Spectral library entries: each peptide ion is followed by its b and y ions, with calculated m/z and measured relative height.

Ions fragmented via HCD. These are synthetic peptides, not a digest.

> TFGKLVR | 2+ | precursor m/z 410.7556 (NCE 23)
<pre>
175.119 109 "y1"
249.123 281 "b2"
274.187 33 "y2"
286.698 182 "y5 2+"
306.145 36 "b3"
360.232 382 "y6 2+"
387.271 145 "y3"
434.240 18 "b4"
515.366 60 "y4"
572.388 999 "y5"
719.456 26 "y6"
</pre>

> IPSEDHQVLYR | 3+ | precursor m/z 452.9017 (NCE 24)
<pre>
175.119 19 "y1"
211.144 34 "b2"
338.182 22 "y2"
339.700 11 "y5 2+"
340.156 5 "b6 2+"
404.185 23 "b7 2+"
408.230 20 "y6 2+"
451.266 52 "y3"
453.719 9 "b8 2+"
465.743 24 "y7 2+"
510.261 3 "b9 2+"
530.265 22 "y8 2+"
550.335 72 "y4"
573.781 329 "y9 2+"
622.307 999 "y10 2+"
678.393 36 "y5"
679.305 13 "b6"
807.363 3 "b7"
815.452 25 "y6"
906.432 6 "b8"
930.479 12 "y7"
1059.522 8 "y8"
1146.554 5 "y9"
</pre>

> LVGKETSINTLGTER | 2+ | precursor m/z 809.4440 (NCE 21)
<pre>
175.119 80 "y1"
213.160 85 "b2"
398.276 129 "b4"
405.209 46 "y3"
462.231 163 "y4"
527.319 223 "b5"
575.315 70 "y5"
628.366 178 "b6"
674.857 97 "y12 2+"
676.362 71 "y6"
703.368 999 "y13 2+"
715.398 52 "b7"
752.902 136 "y14 2+"
790.405 180 "y7"
828.483 111 "b8"
903.489 146 "y8"
990.521 182 "y9"
1043.573 54 "b10"
1091.569 285 "y10"
1156.657 75 "b11"
1220.612 405 "y11"
1405.728 90 "y13"
</pre>

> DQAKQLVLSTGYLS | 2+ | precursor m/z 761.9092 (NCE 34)
<pre>
106.050 37 "y1"
219.134 703 "y2"
244.093 559 "b2"
315.130 294 "b3"
382.197 30 "y3"
392.222 325 "b7 2+"
443.225 94 "b4"
448.764 306 "b8 2+"
492.280 107 "b9 2+"
540.266 51 "y5"
571.283 271 "b5"
684.367 519 "b6"
783.436 999 "b7"
896.520 470 "b8"
983.552 102 "b9"
1084.600 30 "b10"
1141.621 264 "b11"
1304.684 68 "b12"
</pre>

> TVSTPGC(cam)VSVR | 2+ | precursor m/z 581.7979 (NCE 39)
<pre>
175.119 301 "y1"
201.123 524 "b2"
274.187 26 "y2"
288.155 79 "b3"
361.219 83 "y3"
387.700 368 "y7 2+"
460.288 63 "y4"
620.318 101 "y5"
677.340 261 "y6"
774.393 999 "y7"
875.440 97 "y8"
962.472 741 "y9"
</pre>

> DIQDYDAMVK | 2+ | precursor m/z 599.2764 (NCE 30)
<pre>
147.113 346 "y1"
229.118 419 "b2"
246.181 312 "y2"
357.177 80 "b3"
363.678 62 "y6 2+"
377.222 198 "y3"
448.259 375 "y4"
472.204 26 "b4"
485.221 72 "y8 2+"
563.286 345 "y5"
726.349 457 "y6"
841.376 999 "y7"
969.435 867 "y8"
</pre>

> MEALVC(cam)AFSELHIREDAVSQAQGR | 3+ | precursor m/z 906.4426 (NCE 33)
<pre>
175.119 157 "y1"
261.090 504 "b2"
332.127 999 "b3"
445.212 236 "b4"
733.877 85 "y13 2+"
790.419 238 "y14 2+"
816.432 221 "y8"
854.940 111 "y15 2+"
898.456 377 "y16 2+"
971.990 251 "y17 2+"
1007.509 402 "y18 2+"
1080.017 180 "b19 2+"
1087.524 785 "y19 2+"
1137.058 388 "y20 2+"
1193.600 82 "y21 2+"
</pre>

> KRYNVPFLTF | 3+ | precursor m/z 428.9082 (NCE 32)
<pre>
166.086 999 "y1"
267.134 246 "y2"
285.203 17 "b2"
331.193 68 "b5 2+"
379.719 134 "b6 2+"
380.218 65 "y3"
453.253 211 "b7 2+"
562.310 98 "b4"
661.378 235 "b5"
905.499 228 "b7"
1018.583 28 "b8"
</pre>

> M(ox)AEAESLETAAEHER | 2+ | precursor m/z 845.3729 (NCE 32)
<pre>
175.119 97 "y1"
219.080 623 "b2"
304.162 79 "y2"
348.122 608 "b3"
419.159 195 "b4"
441.220 247 "y3"
548.202 113 "b5"
570.263 141 "y4"
571.775 37 "y10 2+"
635.234 60 "b6"
636.297 23 "y11 2+"
641.300 246 "y5"
671.815 33 "y12 2+"
712.337 300 "y6"
736.337 67 "y13 2+"
771.855 41 "y14 2+"
813.385 726 "y7"
942.428 752 "y8"
1055.512 410 "y9"
1142.544 999 "y10"
1271.586 613 "y11"
1342.623 621 "y12"
1471.666 264 "y13"
1542.703 61 "y14"
</pre>

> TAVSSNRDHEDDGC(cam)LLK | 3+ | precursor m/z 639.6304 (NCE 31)
<pre>
147.113 123 "y1"
173.092 497 "b2"
260.197 46 "y2"
272.160 80 "b3"
484.731 37 "b9 2+"
543.748 48 "y9 2+"
549.252 98 "b10 2+"
590.333 82 "y5"
606.766 37 "b11 2+"
705.360 82 "y6"
736.333 61 "y12 2+"
772.805 117 "b14 2+"
779.849 225 "y13 2+"
820.387 110 "y7"
823.365 999 "y14 2+"
829.347 123 "b15 2+"
831.396 76 "b8"
872.900 897 "y15 2+"
908.418 116 "y16 2+"
949.430 67 "y8"
</pre>